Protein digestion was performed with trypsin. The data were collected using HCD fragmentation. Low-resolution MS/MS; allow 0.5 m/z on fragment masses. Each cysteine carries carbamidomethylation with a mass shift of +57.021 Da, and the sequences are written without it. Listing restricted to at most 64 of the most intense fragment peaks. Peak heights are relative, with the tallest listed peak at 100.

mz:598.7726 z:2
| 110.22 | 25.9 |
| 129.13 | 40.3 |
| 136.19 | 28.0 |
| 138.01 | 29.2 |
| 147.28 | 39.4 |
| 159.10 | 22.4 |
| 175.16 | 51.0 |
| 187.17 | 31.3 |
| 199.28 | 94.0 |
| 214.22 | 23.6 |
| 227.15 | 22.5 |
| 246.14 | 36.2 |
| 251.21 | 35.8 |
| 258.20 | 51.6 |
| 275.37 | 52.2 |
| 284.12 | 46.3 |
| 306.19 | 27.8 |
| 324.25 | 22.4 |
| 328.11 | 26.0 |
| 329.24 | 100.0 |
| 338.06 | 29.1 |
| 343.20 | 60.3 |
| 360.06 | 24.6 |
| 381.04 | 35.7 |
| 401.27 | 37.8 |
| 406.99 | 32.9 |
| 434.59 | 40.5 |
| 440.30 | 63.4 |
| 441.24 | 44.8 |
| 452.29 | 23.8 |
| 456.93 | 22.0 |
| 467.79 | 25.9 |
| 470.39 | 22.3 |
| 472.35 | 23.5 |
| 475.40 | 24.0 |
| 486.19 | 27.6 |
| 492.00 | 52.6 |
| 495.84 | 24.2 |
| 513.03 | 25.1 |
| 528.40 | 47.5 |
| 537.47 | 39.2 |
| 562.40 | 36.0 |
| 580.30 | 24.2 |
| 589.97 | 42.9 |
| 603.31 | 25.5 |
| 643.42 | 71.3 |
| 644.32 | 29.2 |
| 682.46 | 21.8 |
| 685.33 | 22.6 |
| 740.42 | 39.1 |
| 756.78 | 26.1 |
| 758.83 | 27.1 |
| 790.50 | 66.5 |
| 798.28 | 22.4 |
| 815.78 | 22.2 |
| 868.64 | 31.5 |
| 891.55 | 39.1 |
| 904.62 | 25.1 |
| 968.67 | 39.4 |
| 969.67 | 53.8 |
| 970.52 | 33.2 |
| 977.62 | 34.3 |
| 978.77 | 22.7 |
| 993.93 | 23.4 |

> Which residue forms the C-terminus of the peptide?
R, that is, arginine.

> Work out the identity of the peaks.
m/z 175.16: y1 +R
m/z 329.24: y3 +PG
m/z 528.40: y5 +AQ
m/z 643.42: y6 +D
m/z 790.50: y7 +F
m/z 891.55: y8 +T
m/z 159.10: b2 +TG
m/z 306.19: b3 +M(+15.99)
m/z 740.42: b7
m/z 214.22: y2-H2O
m/z 589.97: parent-H2O 2+
m/z 644.32: y6 isotope

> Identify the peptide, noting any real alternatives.
TGM(+15.99)TFDAQPGR
Conf.: 99%
Competing matches: nothing close

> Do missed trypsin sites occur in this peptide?
None were missed.

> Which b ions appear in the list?
b2, b3 and b7.

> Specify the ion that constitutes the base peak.
m/z 329.24 represents y3, namely the last 3 residues (PGR), charge 1+.